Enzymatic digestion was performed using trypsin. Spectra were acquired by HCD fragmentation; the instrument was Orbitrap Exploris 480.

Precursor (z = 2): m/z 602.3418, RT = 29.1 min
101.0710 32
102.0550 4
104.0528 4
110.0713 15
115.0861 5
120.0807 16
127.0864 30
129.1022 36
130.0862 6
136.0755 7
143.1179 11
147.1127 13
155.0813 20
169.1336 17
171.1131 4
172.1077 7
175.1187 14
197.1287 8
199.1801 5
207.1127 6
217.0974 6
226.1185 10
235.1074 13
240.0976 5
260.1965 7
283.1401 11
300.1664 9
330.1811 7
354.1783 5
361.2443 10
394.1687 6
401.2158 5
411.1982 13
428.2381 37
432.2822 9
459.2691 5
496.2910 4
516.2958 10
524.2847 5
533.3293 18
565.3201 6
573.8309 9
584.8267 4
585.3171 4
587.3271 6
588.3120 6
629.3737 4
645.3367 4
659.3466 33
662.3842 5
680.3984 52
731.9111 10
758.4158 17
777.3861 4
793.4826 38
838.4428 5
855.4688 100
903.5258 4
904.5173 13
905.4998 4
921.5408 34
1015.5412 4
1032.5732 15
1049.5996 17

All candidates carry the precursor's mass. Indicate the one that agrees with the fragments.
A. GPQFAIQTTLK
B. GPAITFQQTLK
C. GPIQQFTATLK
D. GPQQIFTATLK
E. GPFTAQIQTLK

(D)
In terms of matched b and y ions, the counts are 8 for A, 8 for B, 10 for C, 14 for D and 6 for E.

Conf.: confident, 99%
Marked peaks:
147.1127,y1
260.1965,y2
361.2443,y3
432.2822,y4
533.3293,y5
680.3984,y6
793.4826,y7
921.5408,y8
1049.5996,y9
573.8309,y10²⁺
155.0813,b2
283.1401,b3
411.1982,b4
524.2847,b5
129.1022,y1-H2O
130.0862,y1-NH3
662.3842,y6-H2O
903.5258,y8-H2O
904.5173,y8-NH3
1032.5732,y9-NH3
565.3201,y10-NH3²⁺
394.1687,b4-NH3
127.0864,a2
496.2910,a5
226.1185,int. PQ
354.1783,int. PQQ
101.0710,immonium Q
120.0807,immonium F